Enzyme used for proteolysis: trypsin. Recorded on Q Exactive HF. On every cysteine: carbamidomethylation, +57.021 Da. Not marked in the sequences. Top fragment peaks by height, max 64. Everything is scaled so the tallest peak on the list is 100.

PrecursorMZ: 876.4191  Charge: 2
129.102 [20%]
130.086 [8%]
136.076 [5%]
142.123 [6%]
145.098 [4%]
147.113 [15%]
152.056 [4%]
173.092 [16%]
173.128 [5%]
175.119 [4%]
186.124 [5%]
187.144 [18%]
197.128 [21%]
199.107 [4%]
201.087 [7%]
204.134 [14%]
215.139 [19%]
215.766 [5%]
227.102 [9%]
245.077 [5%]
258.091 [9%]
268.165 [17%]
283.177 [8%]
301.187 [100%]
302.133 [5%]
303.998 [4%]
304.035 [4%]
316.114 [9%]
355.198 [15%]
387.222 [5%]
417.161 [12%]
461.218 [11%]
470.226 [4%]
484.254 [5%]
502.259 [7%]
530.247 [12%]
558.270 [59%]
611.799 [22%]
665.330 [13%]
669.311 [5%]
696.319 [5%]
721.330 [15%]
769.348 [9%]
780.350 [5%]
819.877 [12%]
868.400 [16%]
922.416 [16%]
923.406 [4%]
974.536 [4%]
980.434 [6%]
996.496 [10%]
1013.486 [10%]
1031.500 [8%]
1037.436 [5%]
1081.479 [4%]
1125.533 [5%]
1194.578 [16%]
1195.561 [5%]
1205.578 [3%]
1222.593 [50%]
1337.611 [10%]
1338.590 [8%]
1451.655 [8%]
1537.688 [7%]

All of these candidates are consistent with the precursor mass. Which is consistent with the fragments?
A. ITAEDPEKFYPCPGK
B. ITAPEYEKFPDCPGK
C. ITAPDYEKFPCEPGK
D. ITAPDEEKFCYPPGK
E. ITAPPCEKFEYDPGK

The answer is ITAEDPEKFYPCPGK, option A. Matched fragment ions of the b and y series: 21 for A, 9 for B, 8 for C, 13 for D and 8 for E.

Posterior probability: 99%
Marked peaks: 129.102: y1-H2O | 130.086: y1-NH3 | 136.076: immonium Y | 145.098: int(TA-CO) | 147.113: y1 | 173.092: int(TA) | 186.124: y2-H2O | 187.144: a2 | 197.128: b2-H2O | 199.107: int(PE-CO) | 201.087: int(AE) | 204.134: y2 | 215.139: b2 | 227.102: int(PE) | 245.077: int(ED) | 258.091: int(PC) | 268.165: b3-H2O | 283.177: y3-H2O | 301.187: y3 | 302.133: int(TAE) | 316.114: int(AED) | 355.198: int(PEK) | 417.161: int(TAED) | 461.218: y4 | 470.226: int(DPEK) | 530.247: b5 | 558.270: y5 | 611.799: y10++ | 665.330: int(PEKFY) | 669.311: y11++ | 721.330: y6 | 769.348: y13++ | 819.877: y14++ | 868.400: y7 | 996.496: y8 | 1013.486: b9-H2O | 1031.500: b9 | 1125.533: y9 | 1194.578: b10 | 1205.578: y10-NH3 | 1222.593: y10 | 1337.611: y11 | 1451.655: b12 | 1537.688: y13